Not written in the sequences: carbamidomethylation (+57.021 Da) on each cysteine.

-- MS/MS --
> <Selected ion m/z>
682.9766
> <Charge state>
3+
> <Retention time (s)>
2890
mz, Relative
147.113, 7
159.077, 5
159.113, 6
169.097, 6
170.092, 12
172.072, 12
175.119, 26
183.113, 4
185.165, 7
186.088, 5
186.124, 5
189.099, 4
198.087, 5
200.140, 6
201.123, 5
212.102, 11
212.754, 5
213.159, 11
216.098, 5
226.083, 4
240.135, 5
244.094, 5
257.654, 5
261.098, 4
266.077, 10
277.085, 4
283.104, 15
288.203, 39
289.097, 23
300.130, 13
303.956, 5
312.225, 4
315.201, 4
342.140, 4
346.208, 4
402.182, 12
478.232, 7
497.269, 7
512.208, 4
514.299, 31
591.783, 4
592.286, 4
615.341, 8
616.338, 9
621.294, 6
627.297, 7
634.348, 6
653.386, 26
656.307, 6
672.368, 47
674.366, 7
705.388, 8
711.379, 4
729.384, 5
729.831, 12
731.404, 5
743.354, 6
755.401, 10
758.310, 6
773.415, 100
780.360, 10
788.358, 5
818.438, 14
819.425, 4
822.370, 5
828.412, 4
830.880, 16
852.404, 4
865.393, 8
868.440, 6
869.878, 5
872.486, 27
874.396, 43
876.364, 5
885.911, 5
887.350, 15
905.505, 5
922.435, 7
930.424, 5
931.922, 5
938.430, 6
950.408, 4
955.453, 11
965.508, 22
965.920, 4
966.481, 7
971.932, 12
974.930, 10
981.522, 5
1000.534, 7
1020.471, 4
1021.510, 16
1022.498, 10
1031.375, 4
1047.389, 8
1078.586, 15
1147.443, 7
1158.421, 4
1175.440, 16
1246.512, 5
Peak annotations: y1 (175.12) | y2 (288.20) | y4 (514.30) | y4^2 (257.65) | y5 (615.34) | y6 (672.37) | y7 (773.42) | y8 (872.49) | y9 (1000.53) | y11^2 (656.31) | y12^2 (729.83) | y13^2 (780.36) | y14^2 (830.88) | y15^2 (874.40) | y16^2 (938.43) | b2 (172.07) | b3 (300.13) | b8 (887.35) | b9 (1047.39) | b10 (1175.44) | y4-NH3 (497.27) | y7-H2O (755.40) | y14-NH3^2 (822.37) | y15-H2O^2 (865.39) | b3-NH3 (283.10) | b10-NH3 (1158.42) | a10 (1147.44) | internal TG (159.08) | internal VT-H2O (183.11) | internal GQ (186.09) | internal QS-H2O (198.09) | internal VT (201.12) | internal QS (216.10) | internal CQ (289.10)
Suggested sequence: NGQSTTFECQVTGTPEIR + a sodium ion in place of a proton (+21.982 Da) (site open)
Probability correct: 90%
Competing matches: none
Protein: Titin (Ttn, A2ASS6); Position in protein: 5763-5780; Organism: Mus musculus

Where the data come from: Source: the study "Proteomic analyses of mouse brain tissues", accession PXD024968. organism=Mus musculus. The digestion used trypsin. Measured on Q Exactive HF (HCD).